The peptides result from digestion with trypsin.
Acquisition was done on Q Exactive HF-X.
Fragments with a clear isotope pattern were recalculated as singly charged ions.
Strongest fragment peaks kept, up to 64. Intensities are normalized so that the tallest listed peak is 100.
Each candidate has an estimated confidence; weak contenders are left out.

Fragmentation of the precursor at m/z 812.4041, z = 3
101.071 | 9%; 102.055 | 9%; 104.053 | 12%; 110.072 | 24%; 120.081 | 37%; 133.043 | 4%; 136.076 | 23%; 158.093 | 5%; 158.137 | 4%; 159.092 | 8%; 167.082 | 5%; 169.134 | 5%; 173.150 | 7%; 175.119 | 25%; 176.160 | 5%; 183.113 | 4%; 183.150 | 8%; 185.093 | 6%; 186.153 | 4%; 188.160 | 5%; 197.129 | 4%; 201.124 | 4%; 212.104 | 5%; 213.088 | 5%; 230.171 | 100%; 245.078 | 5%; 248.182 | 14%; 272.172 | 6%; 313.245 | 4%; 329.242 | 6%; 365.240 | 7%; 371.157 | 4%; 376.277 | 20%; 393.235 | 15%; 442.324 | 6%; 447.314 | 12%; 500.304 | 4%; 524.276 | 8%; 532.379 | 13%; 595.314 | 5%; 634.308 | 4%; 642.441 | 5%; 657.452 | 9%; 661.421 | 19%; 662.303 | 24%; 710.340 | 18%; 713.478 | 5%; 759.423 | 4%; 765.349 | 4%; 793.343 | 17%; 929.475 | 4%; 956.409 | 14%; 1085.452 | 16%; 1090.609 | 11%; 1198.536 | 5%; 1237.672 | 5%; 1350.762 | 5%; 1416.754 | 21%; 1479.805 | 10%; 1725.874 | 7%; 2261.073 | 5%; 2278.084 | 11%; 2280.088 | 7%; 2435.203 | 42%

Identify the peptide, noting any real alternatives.
(+229.16)-YMADMDELFSQVDEK(+229.16)R (almost certain, 99%)

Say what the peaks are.
y1 175.119
y2 532.379
y3 661.421
y7 1090.609
y8 1237.672
y9 1350.762
y10 1479.805
y12 1725.874
b1 393.235
b2 524.276
b3 595.314
b4 710.340
b6 956.409
b7 1085.452
b8 1198.536
y1-NH3 158.093
y4-NH3 759.423
a1 365.240
prec 2435.203
imm(Q) 101.071
imm(E) 102.055
imm(M) 104.053
imm(F) 120.081
imm(Y) 136.076
cleaved tag 230.171

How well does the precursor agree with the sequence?
Against the calculated m/z of 812.4044, the error is -0.4 ppm.

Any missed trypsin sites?
The chain stayed uncut after K15, which makes 1.

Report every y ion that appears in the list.
y1, y2, y3, y7, y8, y9, y10 and y12.

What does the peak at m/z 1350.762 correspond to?
What appears at m/z 1350.762 is y9, namely the last 9 residues (LFSQVDEKR), charge 1+.